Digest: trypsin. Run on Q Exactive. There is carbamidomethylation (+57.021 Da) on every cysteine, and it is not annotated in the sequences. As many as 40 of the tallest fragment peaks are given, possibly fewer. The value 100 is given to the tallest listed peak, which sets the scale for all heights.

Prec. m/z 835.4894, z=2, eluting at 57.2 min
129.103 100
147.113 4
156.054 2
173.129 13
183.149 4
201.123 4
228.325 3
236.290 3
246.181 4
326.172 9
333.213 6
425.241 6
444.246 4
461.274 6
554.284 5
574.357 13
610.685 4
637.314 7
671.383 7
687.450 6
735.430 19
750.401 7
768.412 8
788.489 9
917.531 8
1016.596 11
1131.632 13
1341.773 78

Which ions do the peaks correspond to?
147.113 -> y1, 246.181 -> y2, 333.213 -> y3, 461.274 -> y4, 574.357 -> y5, 687.450 -> y6, 788.489 -> y7, 917.531 -> y8, 1016.596 -> y9, 1131.632 -> y10, 1341.773 -> y12, 671.383 -> y12++, 735.430 -> y13++, 201.123 -> b2, 129.103 -> y1-H2O, 444.246 -> y4-NH3, 173.129 -> a2, 326.172 -> internal PLD, 425.241 -> internal PLDV, 554.284 -> internal PLDVE

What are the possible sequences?
#1 SIKPLDVETIIQSVK 99%